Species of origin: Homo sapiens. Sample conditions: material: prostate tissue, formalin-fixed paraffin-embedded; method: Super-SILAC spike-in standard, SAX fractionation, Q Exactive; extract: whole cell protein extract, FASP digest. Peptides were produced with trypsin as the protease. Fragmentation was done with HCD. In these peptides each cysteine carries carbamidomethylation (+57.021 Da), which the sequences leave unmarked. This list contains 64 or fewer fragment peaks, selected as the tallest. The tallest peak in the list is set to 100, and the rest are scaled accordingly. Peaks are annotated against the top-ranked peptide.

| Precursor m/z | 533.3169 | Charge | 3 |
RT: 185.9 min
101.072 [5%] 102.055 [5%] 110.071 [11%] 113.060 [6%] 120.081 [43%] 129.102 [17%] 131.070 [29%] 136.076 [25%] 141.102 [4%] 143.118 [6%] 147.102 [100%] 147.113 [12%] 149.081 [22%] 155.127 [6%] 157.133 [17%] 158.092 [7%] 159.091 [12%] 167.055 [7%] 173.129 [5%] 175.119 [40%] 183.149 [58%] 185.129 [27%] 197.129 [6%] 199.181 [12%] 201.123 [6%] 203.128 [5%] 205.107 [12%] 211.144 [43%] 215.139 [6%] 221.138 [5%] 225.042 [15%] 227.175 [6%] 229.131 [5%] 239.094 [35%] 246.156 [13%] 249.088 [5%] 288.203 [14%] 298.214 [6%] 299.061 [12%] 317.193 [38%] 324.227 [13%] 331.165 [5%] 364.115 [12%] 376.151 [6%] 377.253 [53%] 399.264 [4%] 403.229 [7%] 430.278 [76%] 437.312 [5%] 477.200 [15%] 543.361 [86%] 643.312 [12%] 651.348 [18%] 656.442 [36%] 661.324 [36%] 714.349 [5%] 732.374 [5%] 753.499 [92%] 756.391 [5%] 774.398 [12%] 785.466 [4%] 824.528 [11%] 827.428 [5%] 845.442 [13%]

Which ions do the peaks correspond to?
175.12	y1 +R
246.16	y2 +A
317.19	y3 +A
430.28	y4 +L
543.36	y5 +L
656.44	y6 +L
753.50	y7 +P
377.25	y7^2
824.53	y8 +A
185.13	b2 +LA
298.21	b3 +L
399.26	b4 +T
661.32	b6 +M[Oxidation]D
774.40	b7 +L
845.44	b8 +A
158.09	y1-NH3
229.13	y2-NH3
643.31	b6-H2O
756.39	b7-H2O
827.43	b8-H2O
157.13	a2
183.15	internal-PL-CO
197.13	internal-LT-H2O
199.18	internal-LL-CO
211.14	internal-PL
215.14	internal-LT
227.18	internal-LL
249.09	internal-TM[Oxidation]
324.23	internal-PLL
364.12	internal-TM[Oxidation]D
376.15	internal-M[Oxidation]DL
437.31	internal-PLLL
477.20	internal-LTM[Oxidation]D

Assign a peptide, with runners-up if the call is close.
1) LALTM[Oxidation]DLAPLLLAAR [99%]

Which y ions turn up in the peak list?
y1, y2, y3, y4, y5, y6, y7 and y8.

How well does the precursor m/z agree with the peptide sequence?
Computed m/z 533.3164, giving +1.0 ppm error.